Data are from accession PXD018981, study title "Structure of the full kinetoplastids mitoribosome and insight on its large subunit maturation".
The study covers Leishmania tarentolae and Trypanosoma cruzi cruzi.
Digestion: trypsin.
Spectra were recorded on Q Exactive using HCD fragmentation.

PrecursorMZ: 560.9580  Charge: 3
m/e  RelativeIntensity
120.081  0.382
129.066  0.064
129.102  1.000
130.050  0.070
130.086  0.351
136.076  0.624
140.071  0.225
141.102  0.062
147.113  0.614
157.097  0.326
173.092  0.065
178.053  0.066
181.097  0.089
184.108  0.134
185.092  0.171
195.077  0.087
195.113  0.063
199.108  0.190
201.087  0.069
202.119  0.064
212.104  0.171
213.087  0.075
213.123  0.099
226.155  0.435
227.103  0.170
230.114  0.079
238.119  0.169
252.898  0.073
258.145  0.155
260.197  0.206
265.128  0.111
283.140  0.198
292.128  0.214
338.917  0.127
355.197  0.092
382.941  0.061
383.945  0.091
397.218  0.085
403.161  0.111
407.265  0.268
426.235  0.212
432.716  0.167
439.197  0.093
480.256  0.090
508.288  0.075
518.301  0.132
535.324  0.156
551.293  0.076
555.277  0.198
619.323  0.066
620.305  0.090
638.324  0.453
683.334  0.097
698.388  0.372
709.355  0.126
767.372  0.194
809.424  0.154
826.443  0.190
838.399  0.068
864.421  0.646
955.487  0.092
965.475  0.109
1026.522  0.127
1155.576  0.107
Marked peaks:
| m/z | ion |
|---|---|
| 147.113 | y1+ |
| 260.197 | y2+ |
| 407.265 | y3+ |
| 535.324 | y4+ |
| 698.388 | y5+ |
| 826.443 | y6+ |
| 955.487 | y7+ |
| 1026.522 | y8+ |
| 1155.576 | y9+ |
| 230.114 | b2+ |
| 129.102 | y1-H2O+ |
| 130.086 | y1-NH3+ |
| 518.301 | y4-NH3+ |
| 809.424 | y6-NH3+ |
| 212.104 | b2-H2O+ |
| 213.087 | b2-NH3+ |
| 283.140 | b3-H2O+ |
| 508.288 | b5-H2O+ |
| 709.355 | b7-NH3+ |
| 838.399 | b8-NH3+ |
| 965.475 | b9-H2O+ |
| 202.119 | a2+ |
| 555.277 | precursor-NH3+++ |
| 173.092 | TA internal |
| 201.087 | EA internal |
| 226.155 | PK internal |
| 292.128 | QY internal |
| 426.235 | APKE internal |
| 439.197 | YQF internal |
| 683.334 | PKEAEQ internal |
| 120.081 | immonium F |
| 136.076 | immonium Y |
Candidates: {"QTAPKEAEQYQFIK": "99%"}
Mods: none | Theoretical neutral mass: 1679.8519 Da | Mass error: +0.2 ppm | Share of listed intensity explained: 60% | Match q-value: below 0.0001 | Precursor neutral mass: 1679.852 Da | Order taken from the database: Q1-T2, A3-K5
Probably co-isolated: GVTPESAFTGR (2+, m/z 561.28): b2+ 157.097, b3+ 258.145, b4+ 355.197, y4+ 480.256, y5+ 551.293, y6+ 638.324, y7+ 767.372, y8+ 864.421